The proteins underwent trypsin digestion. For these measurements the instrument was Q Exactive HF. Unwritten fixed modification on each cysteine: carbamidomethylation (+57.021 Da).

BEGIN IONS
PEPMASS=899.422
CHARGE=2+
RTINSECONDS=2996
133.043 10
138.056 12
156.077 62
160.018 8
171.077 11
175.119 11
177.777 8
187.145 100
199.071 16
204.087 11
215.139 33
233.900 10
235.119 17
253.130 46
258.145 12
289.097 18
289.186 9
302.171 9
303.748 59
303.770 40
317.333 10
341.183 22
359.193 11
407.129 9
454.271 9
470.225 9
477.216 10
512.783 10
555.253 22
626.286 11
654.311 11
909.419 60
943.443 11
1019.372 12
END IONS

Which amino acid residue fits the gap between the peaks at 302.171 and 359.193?
Measured gap 57.022 versus residue mass 57.021: a match to glycine (G).

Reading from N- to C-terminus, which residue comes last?
Histidine (H)

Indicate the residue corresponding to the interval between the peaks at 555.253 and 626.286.
Delta = 71.033; match: alanine (A) (residue mass 71.037).

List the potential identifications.
TISGLECQPWASQSPH
Certainty: confident, 99%
Other candidates: nothing close

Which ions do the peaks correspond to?
133.043 imm(C(cam)) | 156.077 y1 | 187.145 a2 | 215.139 b2 | 235.119 y2-H2O | 253.130 y2 | 258.145 internal-ISG | 289.097 internal-CQ | 302.171 b3 | 341.183 b4-H2O | 359.193 b4 | 454.271 b5-H2O | 555.253 y5 | 626.286 y6 | 909.419 y8

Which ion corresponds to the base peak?
m/z 187.145 is due to a2, that is, the first 2 residues (TI), charge 1+, minus CO.

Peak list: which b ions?
b2, b3 and b4.

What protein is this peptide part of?
Plasminogen (PLG, A0A9L0SQ87), residues 267 to 282.

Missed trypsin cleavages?
Missed cleavages: none.